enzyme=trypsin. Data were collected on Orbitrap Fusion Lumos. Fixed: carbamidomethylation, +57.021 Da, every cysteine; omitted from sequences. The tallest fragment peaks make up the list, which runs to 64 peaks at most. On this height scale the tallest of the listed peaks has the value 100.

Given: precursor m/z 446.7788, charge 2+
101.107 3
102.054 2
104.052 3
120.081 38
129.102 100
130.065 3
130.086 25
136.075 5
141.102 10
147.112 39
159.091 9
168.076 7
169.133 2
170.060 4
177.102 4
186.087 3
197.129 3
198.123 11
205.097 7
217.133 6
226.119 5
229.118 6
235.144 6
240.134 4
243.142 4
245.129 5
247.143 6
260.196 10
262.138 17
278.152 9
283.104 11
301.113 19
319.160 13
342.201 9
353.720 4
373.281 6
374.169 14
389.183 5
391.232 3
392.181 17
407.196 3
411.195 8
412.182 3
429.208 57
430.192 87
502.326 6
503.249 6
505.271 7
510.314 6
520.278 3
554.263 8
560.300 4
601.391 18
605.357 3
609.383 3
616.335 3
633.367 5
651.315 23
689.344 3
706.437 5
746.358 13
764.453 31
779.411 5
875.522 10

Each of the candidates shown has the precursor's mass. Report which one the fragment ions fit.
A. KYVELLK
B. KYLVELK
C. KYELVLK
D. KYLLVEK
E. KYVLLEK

Option: A; peptide: KYVELLK.

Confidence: 95%
Fragment annotation: 101.107 (a1+), 102.054 (imm(E)), 129.102 (y1-H2O+), 130.086 (y1-NH3+), 136.075 (imm(Y)), 147.112 (y1+), 260.196 (y2+), 342.201 (internal VEL), 373.281 (y3+), 374.169 (internal YVE-H2O), 391.232 (b3+), 392.181 (internal YVE), 502.326 (y4+), 503.249 (b4-NH3+), 520.278 (b4+), 601.391 (y5+), 616.335 (b5-NH3+), 764.453 (y6+)